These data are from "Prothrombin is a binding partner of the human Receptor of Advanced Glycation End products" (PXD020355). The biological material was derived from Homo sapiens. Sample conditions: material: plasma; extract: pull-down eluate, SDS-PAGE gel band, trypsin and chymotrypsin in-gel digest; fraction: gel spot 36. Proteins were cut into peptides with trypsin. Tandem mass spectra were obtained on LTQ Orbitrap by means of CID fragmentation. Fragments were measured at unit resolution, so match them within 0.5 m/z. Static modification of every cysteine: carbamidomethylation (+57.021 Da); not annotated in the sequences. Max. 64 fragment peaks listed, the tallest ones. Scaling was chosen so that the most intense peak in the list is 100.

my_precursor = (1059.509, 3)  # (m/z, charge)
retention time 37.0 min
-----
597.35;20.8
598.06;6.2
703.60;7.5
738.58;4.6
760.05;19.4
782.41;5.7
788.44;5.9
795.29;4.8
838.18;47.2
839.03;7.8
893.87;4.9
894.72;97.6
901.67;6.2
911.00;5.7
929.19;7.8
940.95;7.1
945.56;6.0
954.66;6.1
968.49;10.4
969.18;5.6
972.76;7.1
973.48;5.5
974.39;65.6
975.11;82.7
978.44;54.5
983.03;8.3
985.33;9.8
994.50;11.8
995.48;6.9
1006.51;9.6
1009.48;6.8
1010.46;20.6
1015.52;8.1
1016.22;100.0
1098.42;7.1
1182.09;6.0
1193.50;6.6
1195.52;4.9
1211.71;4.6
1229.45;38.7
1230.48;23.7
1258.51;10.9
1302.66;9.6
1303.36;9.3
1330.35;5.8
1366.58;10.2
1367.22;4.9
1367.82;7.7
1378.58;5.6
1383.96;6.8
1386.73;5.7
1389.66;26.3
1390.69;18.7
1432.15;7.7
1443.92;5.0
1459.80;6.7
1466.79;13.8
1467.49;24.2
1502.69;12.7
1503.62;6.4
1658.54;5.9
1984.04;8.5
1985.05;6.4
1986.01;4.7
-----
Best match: KAPDAGGCLHADPDLGVLCPTGCQLQEALL
Reliability: 90%
Other candidates: n/a
PTMs: only the fixed ones
Share of listed intensity explained: 60%
Bonds covered: 11 of 29
From protein: Fibrinogen beta chain (FGB, P02675)
Observed mass: 3175.505 Da
Cleavage: one end was not made by the enzyme
Stretches of unproven order: K1-D12, P13-L15, G16-V17, P20-G22, Q24-L25, E27-A28
Interpreted peaks: 597.35 (b7 or b12++) | 760.05 (b15++) | 838.18 (b17++) | 894.72 (b18++) | 974.39 (y8) | 978.44 (b28+++) | 1016.22 (b29+++) | 1182.09 (b23++) | 1193.50 (b12) | 1211.71 (y11-H2O) | 1229.45 (y11) | 1230.48 (y11 isotope) | 1302.66 (b25++) | 1366.58 (b26++) | 1389.66 (y12) | 1390.69 (y12 isotope) | 1466.79 (b28++) | 1502.69 (y13) | 1503.62 (y13 isotope) | 1984.04 (y18) | 1985.05 (y18 isotope)